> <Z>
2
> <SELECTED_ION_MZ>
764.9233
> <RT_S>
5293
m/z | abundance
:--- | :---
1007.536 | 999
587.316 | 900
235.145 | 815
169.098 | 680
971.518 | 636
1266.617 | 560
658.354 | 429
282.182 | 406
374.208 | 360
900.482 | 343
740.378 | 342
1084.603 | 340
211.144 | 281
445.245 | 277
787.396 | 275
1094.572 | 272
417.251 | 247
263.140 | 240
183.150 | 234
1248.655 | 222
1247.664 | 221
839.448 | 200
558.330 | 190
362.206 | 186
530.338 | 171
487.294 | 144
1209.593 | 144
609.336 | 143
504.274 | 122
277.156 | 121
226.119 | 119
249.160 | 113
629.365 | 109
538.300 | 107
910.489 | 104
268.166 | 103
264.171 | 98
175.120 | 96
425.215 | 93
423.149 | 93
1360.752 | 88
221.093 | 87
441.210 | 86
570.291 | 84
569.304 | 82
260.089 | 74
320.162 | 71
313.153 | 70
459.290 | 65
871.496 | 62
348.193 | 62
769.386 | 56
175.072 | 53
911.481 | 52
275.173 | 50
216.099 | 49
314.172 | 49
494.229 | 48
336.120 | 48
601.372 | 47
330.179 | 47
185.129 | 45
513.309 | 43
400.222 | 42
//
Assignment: APLYLALEAPQSQK
Chance of being right: 99%
Mods: none
Molecular formula: C70H113N17O21
Monoisotopic mass: 1527.8297 Da
Precursor error: +1.5 ppm
Order taken from the database: A1-P2, P10-Q11, Q13-K14
Annotated peaks: [(587.316, "y5"), (169.098, "b2"), (971.518, "y9"), (658.354, "y6"), (282.182, "b3"), (374.208, "int. PLY"), (900.482, "y8"), (1084.603, "y10"), (211.144, "int. PL"), (445.245, "b4"), (787.396, "y7"), (417.251, "a4"), (183.150, "int. PL-CO"), (1247.664, "y11"), (558.330, "b5"), (362.206, "y3"), (530.338, "a5"), (487.294, "int. PLYL"), (277.156, "int. LY"), (226.119, "int. PQ"), (249.160, "int. LY-CO"), (629.365, "b6"), (264.171, "b3-H2O"), (1360.752, "y12"), (441.210, "int. PQSQ"), (570.291, "y5-NH3"), (569.304, "y5-H2O"), (313.153, "int. PQS"), (871.496, "b8"), (348.193, "int. YLA"), (769.386, "y7-H2O"), (275.173, "y2"), (216.099, "int. QS"), (314.172, "int. ALE"), (601.372, "a6"), (185.129, "int. LA")]

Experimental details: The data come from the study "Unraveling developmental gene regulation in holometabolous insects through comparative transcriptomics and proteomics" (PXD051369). The sample analysed here came from Bombyx mori. Conditions of this sample: material: whole animal; time: pupa, day 3 post-pupation; stage: pupa. Digest: trypsin. The instrument in this experiment was Orbitrap Exploris 480; ions were fragmented by HCD.